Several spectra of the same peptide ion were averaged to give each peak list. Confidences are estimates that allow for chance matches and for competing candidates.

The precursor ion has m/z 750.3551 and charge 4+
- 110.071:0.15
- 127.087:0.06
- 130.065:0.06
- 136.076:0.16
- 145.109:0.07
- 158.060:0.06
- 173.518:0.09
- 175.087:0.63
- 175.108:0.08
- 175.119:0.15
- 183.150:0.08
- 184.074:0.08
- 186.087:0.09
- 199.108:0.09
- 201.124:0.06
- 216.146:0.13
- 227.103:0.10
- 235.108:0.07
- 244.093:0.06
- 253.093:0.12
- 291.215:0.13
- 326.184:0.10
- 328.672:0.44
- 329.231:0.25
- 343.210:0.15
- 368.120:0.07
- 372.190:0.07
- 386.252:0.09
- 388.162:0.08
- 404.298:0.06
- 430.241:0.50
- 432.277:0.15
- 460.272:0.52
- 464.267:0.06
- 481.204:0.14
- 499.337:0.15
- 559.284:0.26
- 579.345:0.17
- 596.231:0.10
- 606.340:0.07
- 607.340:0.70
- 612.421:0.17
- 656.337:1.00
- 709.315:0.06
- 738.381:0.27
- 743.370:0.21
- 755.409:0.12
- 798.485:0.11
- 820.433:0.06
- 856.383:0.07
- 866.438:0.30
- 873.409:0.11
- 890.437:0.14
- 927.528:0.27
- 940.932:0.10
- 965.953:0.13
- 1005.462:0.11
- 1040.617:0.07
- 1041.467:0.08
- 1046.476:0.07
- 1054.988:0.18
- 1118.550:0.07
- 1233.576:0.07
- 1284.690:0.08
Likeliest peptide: (+144.10)-ALMFMQW(+15.99)GQFIDHDLDFSPESPAR, very strong, 99%
Elemental formula: C133[13C]3H196N33[15N]O39S2
Theoretical neutral mass: 2997.3911 Da
Matched intensity: 70%
Bonds covered: 18 of 23
Order taken from the database: G8-Q9, F10-H13, P22-A23
Ions assigned: 175.119 -> y1, 343.210 -> y3, 430.241 -> y4, 559.284 -> y5, 656.337 -> y6, 328.672 -> y6++, 743.370 -> y7, 372.190 -> y7++, 890.437 -> y8, 1005.462 -> y9, 1118.550 -> y10, 1233.576 -> y11, 873.409 -> y15++, 965.953 -> y17++, 216.146 -> b1, 329.231 -> b2, 460.272 -> b3, 607.340 -> b4, 738.381 -> b5, 866.438 -> b6, 940.932 -> b14++, 1054.988 -> b16++, 326.184 -> y3-NH3, 1046.476 -> b16-NH3++, 432.277 -> a3, 579.345 -> a4, 186.087 -> int GQ, 199.108 -> int PE-CO, 227.103 -> int PE, 235.108 -> int FS, 253.093 -> int DH, 368.120 -> int DHD, 388.162 -> int QW(+15.99)G, 481.204 -> int IDHD, 110.071 -> H immonium, 145.109 -> cleaved tag

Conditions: Species of origin: Plasmodium falciparum. The method of fragmentation was HCD.